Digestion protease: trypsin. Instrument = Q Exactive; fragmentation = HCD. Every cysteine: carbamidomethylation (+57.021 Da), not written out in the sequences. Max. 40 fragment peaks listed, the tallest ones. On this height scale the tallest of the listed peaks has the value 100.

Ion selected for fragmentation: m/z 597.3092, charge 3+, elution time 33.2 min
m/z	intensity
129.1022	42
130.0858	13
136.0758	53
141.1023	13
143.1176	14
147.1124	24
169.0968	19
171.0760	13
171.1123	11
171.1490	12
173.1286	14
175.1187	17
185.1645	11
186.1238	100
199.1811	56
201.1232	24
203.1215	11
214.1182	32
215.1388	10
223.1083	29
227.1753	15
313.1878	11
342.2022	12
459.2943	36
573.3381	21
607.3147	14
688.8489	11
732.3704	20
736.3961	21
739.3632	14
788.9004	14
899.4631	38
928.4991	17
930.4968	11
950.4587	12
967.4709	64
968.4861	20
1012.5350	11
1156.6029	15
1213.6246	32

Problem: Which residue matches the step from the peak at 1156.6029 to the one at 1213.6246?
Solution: They sit 57.0217 apart, and that matches glycine (G) (residue mass 57.0215).

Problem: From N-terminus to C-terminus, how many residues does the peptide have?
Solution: It has 16 residues.

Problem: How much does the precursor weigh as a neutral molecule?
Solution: 1788.906 Da, i.e. (m/z − 1.00728) × 3.

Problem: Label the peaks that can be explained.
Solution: 147.1124 = y1 +K, 459.2943 = y4 +PSK, 573.3381 = y5 +N, 736.3961 = y6 +Y, 899.4631 = y7 +Y, 1012.5350 = y8 +L, 1156.6029 = y10 +GS, 1213.6246 = y11 +G, 607.3147 = y11(2+), 688.8489 = y12(2+) +Y, 732.3704 = y13(2+) +S, 788.9004 = y14(2+) +L, 214.1182 = b2 +NV, 129.1022 = y1-18, 130.0858 = y1-17, 186.1238 = a2, 173.1286 = internal LS-28, 201.1232 = internal LS, 313.1878 = internal PSK, 136.0758 = immonium Y

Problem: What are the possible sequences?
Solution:
1) NVLSYGGSLYYNPSKK [0.99]

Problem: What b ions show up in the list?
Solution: b2.